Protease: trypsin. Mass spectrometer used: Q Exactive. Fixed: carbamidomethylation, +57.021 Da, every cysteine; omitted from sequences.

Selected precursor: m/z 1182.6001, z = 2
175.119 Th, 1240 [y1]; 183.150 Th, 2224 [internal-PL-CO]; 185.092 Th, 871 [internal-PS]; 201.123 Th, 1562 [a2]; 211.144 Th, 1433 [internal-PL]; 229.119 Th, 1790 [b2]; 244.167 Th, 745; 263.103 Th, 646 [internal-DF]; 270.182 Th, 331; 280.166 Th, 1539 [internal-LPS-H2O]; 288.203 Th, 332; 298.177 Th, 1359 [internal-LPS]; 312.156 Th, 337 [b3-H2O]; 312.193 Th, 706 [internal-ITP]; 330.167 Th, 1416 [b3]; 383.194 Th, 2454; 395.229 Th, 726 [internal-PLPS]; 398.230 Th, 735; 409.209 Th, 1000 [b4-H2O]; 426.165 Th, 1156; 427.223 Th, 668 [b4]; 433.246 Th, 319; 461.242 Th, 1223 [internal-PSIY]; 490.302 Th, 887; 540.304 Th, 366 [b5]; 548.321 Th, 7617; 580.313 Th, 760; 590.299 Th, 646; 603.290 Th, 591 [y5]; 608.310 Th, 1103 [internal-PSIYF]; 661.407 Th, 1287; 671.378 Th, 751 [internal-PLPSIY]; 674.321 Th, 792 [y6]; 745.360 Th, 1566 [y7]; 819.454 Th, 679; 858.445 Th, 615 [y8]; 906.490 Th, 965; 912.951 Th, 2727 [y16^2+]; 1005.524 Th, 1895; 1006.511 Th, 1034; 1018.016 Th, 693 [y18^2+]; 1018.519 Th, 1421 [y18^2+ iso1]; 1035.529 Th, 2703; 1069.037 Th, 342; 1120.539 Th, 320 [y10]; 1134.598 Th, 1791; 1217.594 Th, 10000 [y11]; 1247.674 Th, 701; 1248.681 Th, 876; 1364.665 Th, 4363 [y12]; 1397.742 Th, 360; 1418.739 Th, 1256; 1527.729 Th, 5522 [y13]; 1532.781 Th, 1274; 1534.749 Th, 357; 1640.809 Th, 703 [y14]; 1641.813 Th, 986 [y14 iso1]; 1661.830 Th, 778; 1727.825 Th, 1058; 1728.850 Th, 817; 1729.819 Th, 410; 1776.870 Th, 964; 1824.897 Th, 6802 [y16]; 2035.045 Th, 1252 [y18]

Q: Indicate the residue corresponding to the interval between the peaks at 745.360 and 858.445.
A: Measured gap 113.085 versus residue mass 113.084: a match to leucine or isoleucine (L/I).

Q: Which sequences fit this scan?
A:
  DITPLPSIYFPDFIAANQGER | 0.99

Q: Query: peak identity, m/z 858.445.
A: The annotation at m/z 858.445 is y8, which stands for the last 8 residues (IAANQGER), charge 1+.

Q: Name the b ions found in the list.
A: b2, b3, b4 and b5.

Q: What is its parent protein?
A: inositol-3-phosphate synthase (THAPSDRAFT_36788, B8CA22, Thalassiosira pseudonana), residues 171 to 191.

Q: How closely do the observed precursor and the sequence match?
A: The mass error is +2.5 ppm, as the calculated m/z is 1182.5972.